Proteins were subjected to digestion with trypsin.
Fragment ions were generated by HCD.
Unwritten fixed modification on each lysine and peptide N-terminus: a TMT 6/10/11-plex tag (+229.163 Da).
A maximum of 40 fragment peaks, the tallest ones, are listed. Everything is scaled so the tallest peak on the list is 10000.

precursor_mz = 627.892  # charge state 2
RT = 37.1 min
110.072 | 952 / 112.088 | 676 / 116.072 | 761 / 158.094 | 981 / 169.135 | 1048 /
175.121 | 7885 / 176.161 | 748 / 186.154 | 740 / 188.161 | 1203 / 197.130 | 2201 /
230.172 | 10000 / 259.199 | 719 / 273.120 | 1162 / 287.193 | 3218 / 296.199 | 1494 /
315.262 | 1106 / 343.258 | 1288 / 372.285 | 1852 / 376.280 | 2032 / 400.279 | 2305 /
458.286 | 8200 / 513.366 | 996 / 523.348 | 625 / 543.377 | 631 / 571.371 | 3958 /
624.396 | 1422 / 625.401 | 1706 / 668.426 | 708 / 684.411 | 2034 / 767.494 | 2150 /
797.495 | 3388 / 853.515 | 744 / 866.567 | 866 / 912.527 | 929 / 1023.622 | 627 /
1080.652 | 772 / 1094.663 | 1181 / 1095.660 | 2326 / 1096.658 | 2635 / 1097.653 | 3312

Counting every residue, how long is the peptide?
The peptide has 9 residues.

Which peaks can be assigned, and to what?
m/z 175.121: y1
m/z 684.411: y6
m/z 797.495: y7
m/z 912.527: y8
m/z 343.258: b1
m/z 458.286: b2
m/z 571.371: b3
m/z 668.426: b4
m/z 767.494: b5
m/z 866.567: b6
m/z 1080.652: b8
m/z 158.094: y1-NH3
m/z 273.120: y2-NH3
m/z 315.262: a1
m/z 543.377: a3
m/z 169.135: int. PV-CO
m/z 197.130: int. PV
m/z 296.199: int. PVV
m/z 112.088: immonium R-NH3
m/z 230.172: cleaved tag

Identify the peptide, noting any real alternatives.
1) LDIPVVVDR: very high, 99%

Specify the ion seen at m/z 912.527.
Ion y8 is the peak at m/z 912.527: the last 8 residues (DIPVVVDR), charge 1+.

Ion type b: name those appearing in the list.
b1, b2, b3, b4, b5, b6 and b8.

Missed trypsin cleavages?
Missed cleavages: none.